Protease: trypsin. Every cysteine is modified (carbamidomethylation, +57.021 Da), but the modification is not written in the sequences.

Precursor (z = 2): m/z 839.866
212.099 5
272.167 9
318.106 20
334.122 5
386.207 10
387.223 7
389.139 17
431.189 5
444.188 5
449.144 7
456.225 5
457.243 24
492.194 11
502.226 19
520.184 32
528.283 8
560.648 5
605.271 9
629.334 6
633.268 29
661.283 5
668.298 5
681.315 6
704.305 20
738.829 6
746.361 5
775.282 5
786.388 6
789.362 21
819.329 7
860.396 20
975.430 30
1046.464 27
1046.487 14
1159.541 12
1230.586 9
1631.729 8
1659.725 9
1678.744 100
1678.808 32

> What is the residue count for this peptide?
Length: 16 residues.

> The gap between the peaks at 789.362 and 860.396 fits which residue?
A gap of 71.034 fits alanine (A), residue mass 71.037.

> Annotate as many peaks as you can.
[(272.17, "y2 +PR"), (386.21, "y3 +N"), (457.24, "y4 +A"), (528.28, "y5 +A"), (629.33, "y6 +T"), (789.36, "y7 +C"), (860.40, "y8 +A"), (975.43, "y9 +D"), (1046.46, "y10 +A"), (1159.54, "y11 +L"), (1230.59, "y12 +A"), (681.32, "y13^2+ +M"), (738.83, "y14^2+ +D"), (318.11, "b3 +MAD"), (449.14, "b4 +M"), (520.18, "b5 +A"), (633.27, "b6 +L"), (704.31, "b7 +A"), (819.33, "b8 +D"), (605.27, "a6"), (212.10, "internal NP"), (431.19, "internal DMAL")]

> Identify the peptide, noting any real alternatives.
MADMALADACTAANPR (0.99)

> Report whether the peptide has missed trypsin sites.
Missed cleavages: none.

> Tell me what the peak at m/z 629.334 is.
The ion y6 accounts for m/z 629.334: the last 6 residues (TAANPR), charge 1+.

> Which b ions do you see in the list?
b3, b4, b5, b6, b7 and b8.